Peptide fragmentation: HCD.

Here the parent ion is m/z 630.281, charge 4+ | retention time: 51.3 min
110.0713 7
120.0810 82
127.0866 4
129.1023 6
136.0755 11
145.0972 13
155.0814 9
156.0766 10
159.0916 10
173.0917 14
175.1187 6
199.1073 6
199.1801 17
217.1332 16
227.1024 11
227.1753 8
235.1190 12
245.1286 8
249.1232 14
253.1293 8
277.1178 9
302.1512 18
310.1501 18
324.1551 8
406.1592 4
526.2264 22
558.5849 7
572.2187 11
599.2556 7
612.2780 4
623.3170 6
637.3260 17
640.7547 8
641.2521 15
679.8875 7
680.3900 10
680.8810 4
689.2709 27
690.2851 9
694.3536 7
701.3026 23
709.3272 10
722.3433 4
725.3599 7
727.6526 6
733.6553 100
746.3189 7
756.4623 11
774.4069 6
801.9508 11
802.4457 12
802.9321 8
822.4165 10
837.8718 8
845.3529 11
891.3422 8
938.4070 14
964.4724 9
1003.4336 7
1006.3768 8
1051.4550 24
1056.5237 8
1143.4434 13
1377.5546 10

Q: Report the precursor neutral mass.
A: With 1.00728 as the proton mass, (m/z − 1.00728) × 4 = 2517.095 Da.

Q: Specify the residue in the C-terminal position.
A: It is histidine (H).

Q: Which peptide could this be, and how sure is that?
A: {"ATFPPEWAQLPHHDSYDSEGPH": "secure, 99%"}

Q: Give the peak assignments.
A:
156.08,y1 +H
253.13,y2 +P
310.15,y3 +G
526.23,y5 +SE
641.25,y6 +D
891.34,y8 +SY
1006.38,y9 +D
1143.44,y10 +H
572.22,y10^2+
640.75,y11^2+ +H
1377.55,y12 +P
689.27,y12^2+
845.35,y15^2+ +AQL
938.41,y16^2+ +W
1051.46,y18^2+ +PE
701.30,y18^3+
733.66,y19^3+ +P
173.09,b2 +AT
235.12,y2-H2O
155.08,b2-H2O
302.15,b3-H2O
145.10,a2
199.11,int(PE-CO)
217.13,int(FP-CO)
227.10,int(PE)
245.13,int(FP)
249.12,int(TF)
324.16,int(PPE)
612.28,int(PEWAQ)
709.33,int(PPEWAQ)
725.36,int(PEWAQL)
110.07,H immonium
120.08,F immonium
136.08,Y immonium
159.09,W immonium

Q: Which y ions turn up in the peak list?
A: y1, y2, y3, y5, y6, y8, y9, y10, y11, y12, y15, y16, y18 and y19.

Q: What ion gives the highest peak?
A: Peak at m/z 733.6553, assigned y19^3+: the last 19 residues (PPEWAQLPHHDSYDSEGPH), charge 3+.